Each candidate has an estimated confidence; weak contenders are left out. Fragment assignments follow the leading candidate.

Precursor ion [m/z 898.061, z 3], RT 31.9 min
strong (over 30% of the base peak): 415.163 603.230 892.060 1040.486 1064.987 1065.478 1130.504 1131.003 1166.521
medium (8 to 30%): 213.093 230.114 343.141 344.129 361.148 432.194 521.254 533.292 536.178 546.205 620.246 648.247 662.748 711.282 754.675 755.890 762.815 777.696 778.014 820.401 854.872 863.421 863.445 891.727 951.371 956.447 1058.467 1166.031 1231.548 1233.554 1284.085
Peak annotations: [(1040.486, "y9"), (863.421, "y15²⁺"), (956.447, "y16²⁺ +W"), (1064.987, "y18²⁺ +GC(+57.02)"), (1130.504, "y19²⁺ +M"), (1166.031, "y20²⁺ +A"), (1231.548, "y21²⁺ +M"), (230.114, "b2 +QT"), (361.148, "b3 +M"), (432.194, "b4 +A"), (620.246, "b6 +MG"), (343.141, "b3-H2O"), (344.129, "b3-NH3"), (415.163, "b4-NH3"), (546.205, "b5-NH3"), (603.230, "b6-NH3"), (891.727, "precursor-H2O³⁺"), (892.060, "precursor-NH3³⁺"), (1131.003, "y19²⁺ M+1")]
Match: QTMAMGC(+57.02)WSEQELVGEQGHWQAK picked at isotope +1
ID confidence: 85%
Close rivals: something unlisted - 15%
Chemical formula: C114H171N33O37S3 | Calculated mass: 2690.1676 Da | Cleavages seen: 8 of 22 | Source protein: UDP-N-acetylmuramate--L-alanyl-gamma-D-glutamyl-meso-2,6-diaminoheptandioate ligase (mpl, P37773) | Taxon: Escherichia coli | Precursor neutral mass: 2691.161 Da (M+1 peak)

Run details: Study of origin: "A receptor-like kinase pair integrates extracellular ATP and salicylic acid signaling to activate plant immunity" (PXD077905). The origin of the sample is Escherichia coli. The sample: material: recombinant protein gel band from in vitro kinase reaction; extract: in-gel trypsin digest. The sample was digested using trypsin. For these measurements the instrument was timsTOF Pro 2.